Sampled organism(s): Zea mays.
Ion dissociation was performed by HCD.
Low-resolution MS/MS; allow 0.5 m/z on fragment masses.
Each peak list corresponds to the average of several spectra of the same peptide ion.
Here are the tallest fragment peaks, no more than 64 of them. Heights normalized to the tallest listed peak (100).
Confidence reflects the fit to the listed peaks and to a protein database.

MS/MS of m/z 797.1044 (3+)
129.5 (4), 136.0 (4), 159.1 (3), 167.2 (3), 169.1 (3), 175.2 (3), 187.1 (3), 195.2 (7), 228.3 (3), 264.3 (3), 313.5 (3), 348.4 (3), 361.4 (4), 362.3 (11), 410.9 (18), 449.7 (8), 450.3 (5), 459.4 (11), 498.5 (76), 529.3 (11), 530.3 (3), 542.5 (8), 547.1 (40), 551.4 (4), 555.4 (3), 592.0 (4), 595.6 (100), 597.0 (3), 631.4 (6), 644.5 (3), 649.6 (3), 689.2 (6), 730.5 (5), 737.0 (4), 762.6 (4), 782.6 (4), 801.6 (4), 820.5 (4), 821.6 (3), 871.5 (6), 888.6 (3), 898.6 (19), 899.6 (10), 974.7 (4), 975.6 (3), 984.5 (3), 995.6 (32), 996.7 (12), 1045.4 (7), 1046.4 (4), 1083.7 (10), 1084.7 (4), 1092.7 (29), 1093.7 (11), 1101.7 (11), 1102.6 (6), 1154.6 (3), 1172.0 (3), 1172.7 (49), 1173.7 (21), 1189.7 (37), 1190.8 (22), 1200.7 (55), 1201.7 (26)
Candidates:
* VSDARPPPPPSVPPPPAVSAAAVGR	0.99
PTMs: none
Elemental formula: C107H173N31O31
Matched intensity: 82%
Cleavages seen: 14 of 24
Residues whose order the peaks leave open: V1-S2, D3-R5, P10-S11, S19-G24
Peaks accounted for:
| m/z | ion |
|---|---|
| 595.6 | y13^2 |
| 498.5 | y11^2 |
| 1200.7 | b12 |
| 1172.7 | y13-NH3 or a12 |
| 547.1 | y12^2 |
| 1189.7 | y13 |
| 995.6 | y11 |
| 1092.7 | y12 |
| 1201.7 | b12+i |
| 1190.8 | y13+i |
| 898.6 | y10 |
| 410.9 | b8^2 |
| 996.7 | y11+i |
| 362.3 | b7^2 |
| 529.3 | b5 |
| 459.4 | b9^2 |
| 1101.7 | b11 |
| 1093.7 | y12+i |
| 1083.7 | b11-H2O |
| 899.6 | y10+i |
| 631.4 | y7 |
| 1102.6 | b11+i |
| 730.5 | y8 |
| 801.6 | y9 |
| 737.0 | y16^2 |
| 551.4 | b11^2 |
| 820.5 | b8 |
| 159.1 | a2 |
| 187.1 | b2 |
| 530.3 | b5+i |
| 175.2 | y1 |
| 649.6 | b13^2 |
| 169.1 | b2-H2O |